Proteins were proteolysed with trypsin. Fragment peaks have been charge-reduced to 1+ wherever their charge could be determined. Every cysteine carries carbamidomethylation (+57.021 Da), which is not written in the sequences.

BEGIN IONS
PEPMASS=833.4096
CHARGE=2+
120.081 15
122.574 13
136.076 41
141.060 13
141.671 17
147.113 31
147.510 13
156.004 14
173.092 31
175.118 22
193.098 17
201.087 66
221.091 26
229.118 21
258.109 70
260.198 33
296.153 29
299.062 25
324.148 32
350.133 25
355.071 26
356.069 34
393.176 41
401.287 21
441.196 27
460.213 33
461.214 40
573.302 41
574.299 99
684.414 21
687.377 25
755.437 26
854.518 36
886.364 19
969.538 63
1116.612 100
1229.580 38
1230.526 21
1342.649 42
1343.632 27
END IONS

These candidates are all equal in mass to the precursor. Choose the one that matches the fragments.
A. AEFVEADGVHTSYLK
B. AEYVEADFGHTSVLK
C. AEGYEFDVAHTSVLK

Option C, AEGYEFDVAHTSVLK.

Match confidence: 99%
Annotated peaks: immonium F (120.081), immonium Y (136.076), y1 (147.113), a2 (173.092), b2 (201.087), b3 (258.109), y2 (260.198), internal-EGY (350.133), y6 (684.414), y7 (755.437), y8 (854.518), y9 (969.538), y10 (1116.612)